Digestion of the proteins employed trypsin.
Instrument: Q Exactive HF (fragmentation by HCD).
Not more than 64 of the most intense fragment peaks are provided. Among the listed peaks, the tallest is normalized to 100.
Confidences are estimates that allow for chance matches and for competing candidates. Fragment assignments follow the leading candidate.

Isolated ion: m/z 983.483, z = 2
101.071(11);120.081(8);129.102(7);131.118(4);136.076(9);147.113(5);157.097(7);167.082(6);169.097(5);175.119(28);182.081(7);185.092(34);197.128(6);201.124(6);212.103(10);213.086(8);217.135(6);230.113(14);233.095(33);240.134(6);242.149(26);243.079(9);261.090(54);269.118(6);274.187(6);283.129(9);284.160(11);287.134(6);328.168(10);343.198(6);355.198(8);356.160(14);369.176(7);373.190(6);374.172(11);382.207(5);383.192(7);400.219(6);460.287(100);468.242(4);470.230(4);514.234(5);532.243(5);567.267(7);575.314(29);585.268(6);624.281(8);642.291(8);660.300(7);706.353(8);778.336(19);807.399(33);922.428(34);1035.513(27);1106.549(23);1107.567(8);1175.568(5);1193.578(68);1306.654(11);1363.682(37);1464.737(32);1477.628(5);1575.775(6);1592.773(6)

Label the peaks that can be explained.
y1 +R 175.12
y2 +V 274.19
y4 +SV 460.29
y5 +N[+0.9840] 575.31
y6 +M 706.35
y7 +T 807.40
y8 +D 922.43
y9 +I 1035.51
y10 +A 1106.55
y11 +S 1193.58
y12 +I 1306.65
y13 +G 1363.68
y14 +T 1464.74
b2 +EM 261.09
b3 +I 374.17
b6 +QTG 660.30
y11-H2O 1175.57
y15-NH3 1575.78
b2-H2O 243.08
b3-H2O 356.16
b5-H2O 585.27
b6-H2O 642.29
a2 233.10
internal-IS 201.12
internal-QT-H2O 212.10
internal-QT 230.11
internal-IQ 242.15
internal-QTG 287.13
internal-IQT 343.20
internal-MIQ 373.19
internal-IQTG 400.22
imm. Q 101.07

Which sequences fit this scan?
EMIQTGISAIDTMN[+0.9840]SVVR
Reliability: very strong, 99%

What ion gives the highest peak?
The ion y4 accounts for m/z 460.287: the last 4 residues (SVVR), charge 1+.

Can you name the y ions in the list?
y1, y2, y4, y5, y6, y7, y8, y9, y10, y11, y12, y13 and y14.